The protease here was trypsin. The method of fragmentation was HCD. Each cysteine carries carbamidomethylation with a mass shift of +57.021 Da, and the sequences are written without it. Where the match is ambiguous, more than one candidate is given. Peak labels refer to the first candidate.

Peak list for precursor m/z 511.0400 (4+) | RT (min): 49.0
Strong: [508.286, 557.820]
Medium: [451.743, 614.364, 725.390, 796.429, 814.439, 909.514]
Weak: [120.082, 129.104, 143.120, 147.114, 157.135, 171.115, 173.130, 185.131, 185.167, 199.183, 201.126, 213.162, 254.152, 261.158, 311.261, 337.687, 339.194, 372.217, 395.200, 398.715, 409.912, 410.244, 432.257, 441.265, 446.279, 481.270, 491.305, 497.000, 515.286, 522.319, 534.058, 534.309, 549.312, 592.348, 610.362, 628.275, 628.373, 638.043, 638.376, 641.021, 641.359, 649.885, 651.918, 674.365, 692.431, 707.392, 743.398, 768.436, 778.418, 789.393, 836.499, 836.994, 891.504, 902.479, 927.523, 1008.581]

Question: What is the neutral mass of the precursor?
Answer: Mass (neutral) 2040.131 Da, computed as (m/z − 1.00728) × 4.

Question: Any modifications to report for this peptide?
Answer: None.

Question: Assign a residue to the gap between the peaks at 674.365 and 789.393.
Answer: Peak-to-peak difference 115.028; matches aspartate (D), residue mass 115.027.

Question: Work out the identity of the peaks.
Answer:
  147.114 y1
  261.158 y3
  674.365 y6
  337.687 y6++
  789.393 y7
  395.200 y7++
  902.479 y8
  451.743 y8++
  508.286 y9++
  339.194 y9+++
  557.820 y10++
  372.217 y10+++
  614.364 y11++
  409.912 y11+++
  649.885 y12++
  707.392 y13++
  638.043 y18+++
  628.373 b6
  743.398 b7
  814.439 b8
  927.523 b9
  129.104 y1-H2O
  549.312 y10-NH3++
  410.244 b4-H2O
  610.362 b6-H2O
  725.390 b7-H2O
  796.429 b8-H2O
  398.715 b8-H2O++
  909.514 b9-H2O
  1008.581 b10-H2O
  143.120 int. GL-CO
  157.135 int. AI-CO
  171.115 int. GL
  173.130 int. VT-CO
  185.131 int. AI
  185.167 int. IV-CO
  201.126 int. VT
  213.162 int. IV
  638.376 y18+++ isotope

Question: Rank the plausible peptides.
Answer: EGLKVTDAIVLLDREQGGK
Confidence: 0.99

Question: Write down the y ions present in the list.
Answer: y1, y3, y6, y7, y8, y9, y10, y11, y12, y13 and y18.

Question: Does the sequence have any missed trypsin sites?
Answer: Yes: after K4 and R14 (2 in all).

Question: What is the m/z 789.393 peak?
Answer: m/z 789.393 is y7: the last 7 residues (DREQGGK), charge 1+.